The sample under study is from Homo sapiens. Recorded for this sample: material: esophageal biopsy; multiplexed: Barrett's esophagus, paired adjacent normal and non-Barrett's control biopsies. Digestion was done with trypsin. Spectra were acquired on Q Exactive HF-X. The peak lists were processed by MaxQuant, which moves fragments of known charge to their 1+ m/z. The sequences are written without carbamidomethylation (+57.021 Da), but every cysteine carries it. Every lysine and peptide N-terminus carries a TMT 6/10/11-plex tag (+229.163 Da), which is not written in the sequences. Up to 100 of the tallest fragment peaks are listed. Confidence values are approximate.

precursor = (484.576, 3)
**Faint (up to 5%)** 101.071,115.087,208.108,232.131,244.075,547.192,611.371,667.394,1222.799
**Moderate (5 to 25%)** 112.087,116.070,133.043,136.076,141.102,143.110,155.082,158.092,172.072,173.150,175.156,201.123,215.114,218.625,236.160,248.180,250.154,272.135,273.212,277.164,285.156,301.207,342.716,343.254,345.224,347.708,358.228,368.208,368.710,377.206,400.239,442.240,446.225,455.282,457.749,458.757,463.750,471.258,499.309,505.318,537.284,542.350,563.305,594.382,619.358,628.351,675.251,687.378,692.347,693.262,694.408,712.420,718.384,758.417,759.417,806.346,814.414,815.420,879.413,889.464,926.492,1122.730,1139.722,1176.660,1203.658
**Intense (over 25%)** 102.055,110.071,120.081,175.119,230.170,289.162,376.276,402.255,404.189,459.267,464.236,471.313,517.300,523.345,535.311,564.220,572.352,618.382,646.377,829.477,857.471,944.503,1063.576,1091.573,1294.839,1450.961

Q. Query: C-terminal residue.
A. Residue: arginine (R).

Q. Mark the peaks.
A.
m/z 102.055: imm(E)
m/z 112.087: imm(R-NH3)
m/z 120.081: imm(F)
m/z 133.043: imm(C(cam))
m/z 158.092: y1-NH3
m/z 175.119: y1
m/z 215.114: y2-NH3
m/z 230.170: intact tag
m/z 272.135: y3-NH3
m/z 273.212: a1
m/z 289.162: y3
m/z 301.207: b1
m/z 402.255: b2
m/z 404.189: y4
m/z 471.313: a3
m/z 499.309: b3
m/z 547.192: y5-NH3
m/z 564.220: y5
m/z 618.382: a4
m/z 646.377: b4
m/z 675.251: y6-H2O
m/z 693.262: y6
m/z 806.346: y7

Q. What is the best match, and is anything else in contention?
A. ATPFIECN(+0.98)GGR (0.99)

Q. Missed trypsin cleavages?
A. No missed cleavages.

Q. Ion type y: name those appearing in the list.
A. y1, y3, y4, y5, y6 and y7.

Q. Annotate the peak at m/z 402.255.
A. The annotation at m/z 402.255 is b2, which stands for the first 2 residues (AT), charge 1+.

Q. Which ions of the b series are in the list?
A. b1, b2, b3 and b4.